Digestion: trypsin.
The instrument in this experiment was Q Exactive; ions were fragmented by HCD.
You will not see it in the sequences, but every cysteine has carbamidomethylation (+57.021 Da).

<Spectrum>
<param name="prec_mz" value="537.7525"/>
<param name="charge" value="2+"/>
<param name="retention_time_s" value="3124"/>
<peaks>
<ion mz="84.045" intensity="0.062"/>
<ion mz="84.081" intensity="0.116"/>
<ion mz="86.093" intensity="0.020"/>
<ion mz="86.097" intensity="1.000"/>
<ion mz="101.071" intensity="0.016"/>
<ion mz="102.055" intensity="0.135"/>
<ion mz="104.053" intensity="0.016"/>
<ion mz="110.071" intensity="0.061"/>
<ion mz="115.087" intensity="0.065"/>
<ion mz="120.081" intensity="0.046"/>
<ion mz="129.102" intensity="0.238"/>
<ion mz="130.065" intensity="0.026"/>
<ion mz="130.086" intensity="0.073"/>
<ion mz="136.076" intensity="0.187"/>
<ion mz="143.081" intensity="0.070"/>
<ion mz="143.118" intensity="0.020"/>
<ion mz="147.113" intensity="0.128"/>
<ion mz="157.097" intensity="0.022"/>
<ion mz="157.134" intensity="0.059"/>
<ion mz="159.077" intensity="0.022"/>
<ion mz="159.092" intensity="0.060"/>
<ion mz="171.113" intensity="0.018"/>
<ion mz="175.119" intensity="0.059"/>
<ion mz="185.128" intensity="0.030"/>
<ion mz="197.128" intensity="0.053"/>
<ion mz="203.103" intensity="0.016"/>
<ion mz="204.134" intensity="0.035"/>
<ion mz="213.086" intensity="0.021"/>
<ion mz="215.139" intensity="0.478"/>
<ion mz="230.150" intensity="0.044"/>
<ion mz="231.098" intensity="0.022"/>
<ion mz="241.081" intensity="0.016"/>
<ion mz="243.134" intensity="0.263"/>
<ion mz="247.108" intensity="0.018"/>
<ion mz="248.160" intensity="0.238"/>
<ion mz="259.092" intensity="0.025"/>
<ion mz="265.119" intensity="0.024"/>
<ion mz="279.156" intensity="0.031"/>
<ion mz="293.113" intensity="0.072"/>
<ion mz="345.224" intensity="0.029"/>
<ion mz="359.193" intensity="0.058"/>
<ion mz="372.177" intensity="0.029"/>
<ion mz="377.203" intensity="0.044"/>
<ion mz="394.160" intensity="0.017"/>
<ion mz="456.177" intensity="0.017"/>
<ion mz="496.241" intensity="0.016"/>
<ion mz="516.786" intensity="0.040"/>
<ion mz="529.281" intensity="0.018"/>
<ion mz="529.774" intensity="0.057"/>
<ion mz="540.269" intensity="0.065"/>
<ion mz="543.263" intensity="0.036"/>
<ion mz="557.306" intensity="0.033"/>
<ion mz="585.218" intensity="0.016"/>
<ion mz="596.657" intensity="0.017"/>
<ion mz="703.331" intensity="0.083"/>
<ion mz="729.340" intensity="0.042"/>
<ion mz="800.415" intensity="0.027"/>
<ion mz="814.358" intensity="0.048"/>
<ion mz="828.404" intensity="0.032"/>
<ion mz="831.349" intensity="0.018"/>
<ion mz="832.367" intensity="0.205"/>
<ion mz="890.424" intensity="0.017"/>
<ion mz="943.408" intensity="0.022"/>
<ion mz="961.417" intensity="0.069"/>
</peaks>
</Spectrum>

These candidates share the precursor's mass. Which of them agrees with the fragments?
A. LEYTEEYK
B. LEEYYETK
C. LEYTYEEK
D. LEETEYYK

Option B. Matched fragment ions of the b and y series: 4 for A, 9 for B, 4 for C and 6 for D.

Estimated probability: 99%
Explained peaks: {"immonium E-H2O": 84.045, "immonium K-NH3": 84.081, "immonium L/I": 86.097, "immonium E": 102.055, "y1-H2O": 129.102, "y1-NH3": 130.086, "immonium Y": 136.076, "y1": 147.113, "internal-ET-CO": 203.103, "internal-ET-H2O": 213.086, "a2": 215.139, "y2-H2O": 230.150, "internal-ET": 231.098, "internal-EE-H2O": 241.081, "b2": 243.134, "y2": 248.160, "internal-EE": 259.092, "internal-EY-CO": 265.119, "internal-EY": 293.113, "y3-H2O": 359.193, "b3": 372.177, "y3": 377.203, "internal-YET": 394.160, "internal-EYY": 456.177, "y4": 540.269, "internal-EEYY": 585.218, "y5": 703.331, "y6-H2O": 814.358, "y6": 832.367, "y7-H2O": 943.408, "y7": 961.417}